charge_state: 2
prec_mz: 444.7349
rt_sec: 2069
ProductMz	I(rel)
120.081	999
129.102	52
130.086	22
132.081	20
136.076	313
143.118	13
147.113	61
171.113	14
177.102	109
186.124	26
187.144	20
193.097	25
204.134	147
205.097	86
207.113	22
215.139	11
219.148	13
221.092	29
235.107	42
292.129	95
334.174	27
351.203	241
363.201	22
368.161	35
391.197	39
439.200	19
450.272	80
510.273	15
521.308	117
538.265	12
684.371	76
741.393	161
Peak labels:
| m/z | ion |
|---|---|
| 147.113 | y1 |
| 204.134 | y2 |
| 351.203 | y3 |
| 450.272 | y4 |
| 521.308 | y5 |
| 684.371 | y6 |
| 741.393 | y7 |
| 205.097 | b2 |
| 368.161 | b3 |
| 439.200 | b4 |
| 538.265 | b5 |
| 129.102 | y1-H2O |
| 130.086 | y1-NH3 |
| 186.124 | y2-H2O |
| 334.174 | y3-NH3 |
| 177.102 | a2 |
| 510.273 | a5 |
| 143.118 | int(AV-CO) |
| 171.113 | int(AV) |
| 193.097 | int(GY-CO) |
| 207.113 | int(YA-CO) |
| 221.092 | int(GY) |
| 235.107 | int(YA) |
| 292.129 | int(GYA) |
| 391.197 | int(GYAV) |
| 120.081 | imm. F |
| 136.076 | imm. Y |
Matches:
1. FGYAVFGK (0.99)
Modified residues: none
Formula: C45H61N9O10
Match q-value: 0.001
Protein's organism: Escherichia coli
Measured neutral mass: 887.455 Da
Termini: one end was not made by the enzyme
Order taken from the database: none

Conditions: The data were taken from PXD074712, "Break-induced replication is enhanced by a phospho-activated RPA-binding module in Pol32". Species listed for the study: Escherichia coli and Saccharomyces cerevisiae. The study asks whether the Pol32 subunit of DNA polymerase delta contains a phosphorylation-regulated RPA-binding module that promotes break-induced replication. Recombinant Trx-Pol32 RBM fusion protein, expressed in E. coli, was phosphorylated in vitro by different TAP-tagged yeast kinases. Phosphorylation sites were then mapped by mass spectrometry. Sample conditions: material: recombinant Trx-Pol32 RBM (aa 248-264) fusion protein expressed in E. coli; treatment: in vitro kinase reaction with TAP-tagged Rim11. enzyme=trypsin. Spectra were acquired by HCD fragmentation; the instrument was Orbitrap Exploris 480.